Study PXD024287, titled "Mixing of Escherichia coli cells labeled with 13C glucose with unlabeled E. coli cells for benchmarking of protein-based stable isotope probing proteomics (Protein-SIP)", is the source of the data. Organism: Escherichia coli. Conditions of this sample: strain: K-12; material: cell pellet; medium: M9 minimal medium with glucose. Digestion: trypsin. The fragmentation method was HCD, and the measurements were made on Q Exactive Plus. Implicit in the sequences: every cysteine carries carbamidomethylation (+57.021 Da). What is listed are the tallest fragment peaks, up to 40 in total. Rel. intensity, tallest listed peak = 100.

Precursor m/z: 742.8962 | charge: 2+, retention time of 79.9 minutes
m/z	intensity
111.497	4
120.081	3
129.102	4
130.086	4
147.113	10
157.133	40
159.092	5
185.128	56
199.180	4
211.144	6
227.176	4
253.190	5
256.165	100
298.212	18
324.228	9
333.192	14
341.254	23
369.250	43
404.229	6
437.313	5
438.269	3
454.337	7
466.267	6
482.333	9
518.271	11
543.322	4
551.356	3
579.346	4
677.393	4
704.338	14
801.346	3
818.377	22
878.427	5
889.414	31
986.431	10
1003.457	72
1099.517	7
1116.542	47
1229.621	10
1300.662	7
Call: ALALLNANGENAWK
Match probability: 99%
Mods: none; Theoretical neutral mass: 1483.7783 Da; Mass error: -0.3 ppm; Share of listed intensity explained: 91%; Source protein: Phosphoribosylformylglycinamidine cyclo-ligase (purM, Q8XAC5); Organism: Escherichia coli; Measured neutral mass: 1483.778 Da
Annotation:
147.11 y_1
333.19 y_2
404.23 y_3
518.27 y_4
704.34 y_6
818.38 y_7
889.41 y_8
1003.46 y_9
1116.54 y_10
1229.62 y_11
1300.66 y_12
185.13 b_2
256.17 b_3
369.25 b_4
482.33 b_5
129.10 y_1-H2O
130.09 y_1-NH3
801.35 y_7-NH3
986.43 y_9-NH3
1099.52 y_10-NH3
579.35 b_6-NH3
157.13 a_2
341.25 a_4
454.34 a_5
199.18 int LL-CO
227.18 int LL
298.21 int LAL
159.09 imm. W